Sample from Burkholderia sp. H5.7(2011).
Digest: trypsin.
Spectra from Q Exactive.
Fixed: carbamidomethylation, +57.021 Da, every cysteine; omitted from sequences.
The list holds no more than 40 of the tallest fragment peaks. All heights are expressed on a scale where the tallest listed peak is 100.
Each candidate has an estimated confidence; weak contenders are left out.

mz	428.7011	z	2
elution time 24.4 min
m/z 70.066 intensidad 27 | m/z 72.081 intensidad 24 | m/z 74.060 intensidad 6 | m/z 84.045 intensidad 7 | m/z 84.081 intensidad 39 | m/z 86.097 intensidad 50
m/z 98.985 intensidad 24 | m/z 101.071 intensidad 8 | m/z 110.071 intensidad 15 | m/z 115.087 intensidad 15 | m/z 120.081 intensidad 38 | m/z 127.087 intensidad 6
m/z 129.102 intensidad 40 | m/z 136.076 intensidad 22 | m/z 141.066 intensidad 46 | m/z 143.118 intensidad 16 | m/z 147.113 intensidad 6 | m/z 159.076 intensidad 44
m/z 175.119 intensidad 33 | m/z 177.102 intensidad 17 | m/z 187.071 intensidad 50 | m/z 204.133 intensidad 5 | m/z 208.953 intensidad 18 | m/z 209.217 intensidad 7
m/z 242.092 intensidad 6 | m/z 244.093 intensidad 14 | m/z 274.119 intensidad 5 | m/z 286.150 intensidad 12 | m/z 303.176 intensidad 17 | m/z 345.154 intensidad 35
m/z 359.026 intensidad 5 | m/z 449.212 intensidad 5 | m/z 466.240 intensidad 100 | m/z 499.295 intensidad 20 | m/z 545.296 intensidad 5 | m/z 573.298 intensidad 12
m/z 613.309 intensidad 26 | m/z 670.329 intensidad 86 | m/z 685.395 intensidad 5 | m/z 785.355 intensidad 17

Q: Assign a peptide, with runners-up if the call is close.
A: ADGFYQR
Estimated confidence: 0.99

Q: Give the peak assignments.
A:
84.045: immonium Q-NH3
101.071: immonium Q
120.081: immonium F
136.076: immonium Y
159.076: a2
175.119: y1
187.071: b2
244.093: b3
286.150: y2-NH3
303.176: y2
449.212: y3-NH3
466.240: y3
613.309: y4
670.329: y5
785.355: y6